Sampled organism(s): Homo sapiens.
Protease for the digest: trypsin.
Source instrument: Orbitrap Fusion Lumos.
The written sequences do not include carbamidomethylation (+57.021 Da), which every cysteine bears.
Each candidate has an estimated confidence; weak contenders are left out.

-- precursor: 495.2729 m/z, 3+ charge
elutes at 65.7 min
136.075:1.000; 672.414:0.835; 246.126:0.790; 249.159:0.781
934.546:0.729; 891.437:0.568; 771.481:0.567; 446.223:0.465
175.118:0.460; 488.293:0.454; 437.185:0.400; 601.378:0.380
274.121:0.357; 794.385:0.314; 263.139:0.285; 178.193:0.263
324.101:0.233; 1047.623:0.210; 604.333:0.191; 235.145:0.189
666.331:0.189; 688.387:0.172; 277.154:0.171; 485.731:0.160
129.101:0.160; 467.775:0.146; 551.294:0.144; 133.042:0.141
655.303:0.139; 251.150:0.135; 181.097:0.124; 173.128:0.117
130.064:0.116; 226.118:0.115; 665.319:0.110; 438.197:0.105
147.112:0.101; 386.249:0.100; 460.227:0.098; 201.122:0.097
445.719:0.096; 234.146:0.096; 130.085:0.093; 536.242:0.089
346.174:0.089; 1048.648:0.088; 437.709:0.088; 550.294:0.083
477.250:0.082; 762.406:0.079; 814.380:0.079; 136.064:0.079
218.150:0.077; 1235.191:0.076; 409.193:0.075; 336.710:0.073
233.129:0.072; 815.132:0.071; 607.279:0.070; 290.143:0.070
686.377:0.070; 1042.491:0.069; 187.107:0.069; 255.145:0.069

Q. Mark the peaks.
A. {"133.042": "C(cam) immonium", "136.075": "Y immonium", "175.118": "y1", "235.145": "internal YV-CO", "246.126": "internal CI-CO", "249.159": "a2", "263.139": "internal YV", "274.121": "internal CI", "277.154": "b2", "324.101": "internal YC", "336.710": "y6^2+", "386.249": "y7^2+", "409.193": "a3", "437.185": "b3", "467.775": "y8^2+", "488.293": "y4", "601.378": "y5", "604.333": "y10^2+", "672.414": "y6", "771.481": "y7", "794.385": "b6-H2O", "934.546": "y8", "1047.623": "y9"}

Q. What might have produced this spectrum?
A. LYCIYVAIGQKR 0.99

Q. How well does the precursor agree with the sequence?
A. That is an error of -3.3 ppm, since the calculated m/z is 495.2745.

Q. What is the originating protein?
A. ATP synthase F(1) complex subunit alpha, mitochondrial (ATP5F1A, P25705), residues 242 to 253.

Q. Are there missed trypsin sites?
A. Total missed: 1 (after K11).

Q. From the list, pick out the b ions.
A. b2 and b3.